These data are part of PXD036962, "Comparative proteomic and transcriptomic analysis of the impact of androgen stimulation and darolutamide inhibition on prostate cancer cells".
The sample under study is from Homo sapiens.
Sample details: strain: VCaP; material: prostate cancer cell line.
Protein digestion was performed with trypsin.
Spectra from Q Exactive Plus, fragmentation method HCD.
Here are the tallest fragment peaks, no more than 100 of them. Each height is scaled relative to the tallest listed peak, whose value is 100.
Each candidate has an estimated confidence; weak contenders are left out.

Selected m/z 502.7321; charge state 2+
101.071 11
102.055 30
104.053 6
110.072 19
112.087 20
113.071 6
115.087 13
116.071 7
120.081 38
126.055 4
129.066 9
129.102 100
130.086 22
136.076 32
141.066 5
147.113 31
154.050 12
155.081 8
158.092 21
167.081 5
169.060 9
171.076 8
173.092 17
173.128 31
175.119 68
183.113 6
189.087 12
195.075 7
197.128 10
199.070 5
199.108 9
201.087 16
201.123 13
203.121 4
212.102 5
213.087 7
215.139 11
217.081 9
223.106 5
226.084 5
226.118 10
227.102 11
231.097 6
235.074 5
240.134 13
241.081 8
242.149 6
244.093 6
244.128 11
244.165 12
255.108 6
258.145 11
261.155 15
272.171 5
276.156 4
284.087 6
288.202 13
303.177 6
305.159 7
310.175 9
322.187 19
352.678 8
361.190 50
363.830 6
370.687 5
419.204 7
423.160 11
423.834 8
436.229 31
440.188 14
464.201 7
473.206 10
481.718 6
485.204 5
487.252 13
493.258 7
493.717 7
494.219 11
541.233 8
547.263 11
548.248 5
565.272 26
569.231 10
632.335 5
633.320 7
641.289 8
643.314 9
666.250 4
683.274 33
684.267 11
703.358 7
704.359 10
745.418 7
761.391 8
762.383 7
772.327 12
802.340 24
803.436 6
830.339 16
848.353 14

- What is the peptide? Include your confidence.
  #1 [Gln->pyro-Glu]-QGDRENFR - confident

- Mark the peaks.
  - 175.119: y1
- 322.187: y2
- 436.229: y3
- 565.272: y4
- 361.190: y5²⁺
- 169.060: b2
- 284.087: b3
- 440.188: b4
- 569.231: b5
- 683.274: b6
- 830.339: b7
- 158.092: y1-NH3
- 305.159: y2-NH3
- 419.204: y3-NH3
- 547.263: y4-H2O
- 548.248: y4-NH3
- 703.358: y5-H2O
- 352.678: y5-NH3²⁺
- 423.160: b4-NH3
- 666.250: b6-NH3
- 141.066: a2
- 541.233: a5
- 494.219: precursor-NH3²⁺
- 101.071: imm Q
- 102.055: imm E
- 112.087: imm R-NH3
- 120.081: imm F

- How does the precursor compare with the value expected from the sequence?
  Using the theoretical m/z of 502.7309, one obtains an error of +2.5 ppm.

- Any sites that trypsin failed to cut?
  1 (after R4).